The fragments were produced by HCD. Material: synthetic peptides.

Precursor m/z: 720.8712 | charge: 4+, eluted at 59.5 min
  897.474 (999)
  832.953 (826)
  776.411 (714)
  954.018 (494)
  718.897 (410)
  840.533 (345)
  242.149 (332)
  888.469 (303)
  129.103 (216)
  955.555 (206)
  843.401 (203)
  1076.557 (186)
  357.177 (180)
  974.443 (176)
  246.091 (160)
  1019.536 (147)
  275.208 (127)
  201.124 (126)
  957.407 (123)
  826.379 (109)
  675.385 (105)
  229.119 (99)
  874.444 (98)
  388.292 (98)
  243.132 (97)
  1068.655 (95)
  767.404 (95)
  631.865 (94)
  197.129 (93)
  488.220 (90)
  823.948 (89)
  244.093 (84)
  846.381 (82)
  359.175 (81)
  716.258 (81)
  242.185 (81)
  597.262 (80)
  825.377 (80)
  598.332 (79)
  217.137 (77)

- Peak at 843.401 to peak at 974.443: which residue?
  The difference is 131.042, which corresponds to methionine (M), residue mass 131.040.

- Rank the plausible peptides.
  1. GALQDLMNMLELDSSGHLDGPGGAILKK - 0.99

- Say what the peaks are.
  y2 (275.208); y3 (388.292); y9 (840.533); y10 (955.555); y13^2 (631.865); y14^2 (675.385); y15^2 (718.897); y16^2 (776.411); y17^2 (832.953); y18^2 (897.474); y19^2 (954.018); y20^2 (1019.536); y21^2 (1076.557); b3 (242.149); b8 (843.401); b9 (974.443); y1-18 (129.103); y16-18^2 (767.404); y17-18^2 (823.948); y18-18^2 (888.469); b8-17 (826.379); internal-DL-28 (201.124); internal-DL (229.119); internal-LK (242.185); internal-QD (244.093); internal-MN (246.091); internal-LQD (357.177); internal-LMN (359.175); internal-QDLM (488.220)

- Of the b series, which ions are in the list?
  b3, b8 and b9.

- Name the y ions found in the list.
  y2, y3, y9, y10, y13, y14, y15, y16, y17, y18, y19, y20 and y21.

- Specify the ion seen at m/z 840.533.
  m/z 840.533 is assigned as y9, that is, the last 9 residues (GPGGAILKK), charge 1+.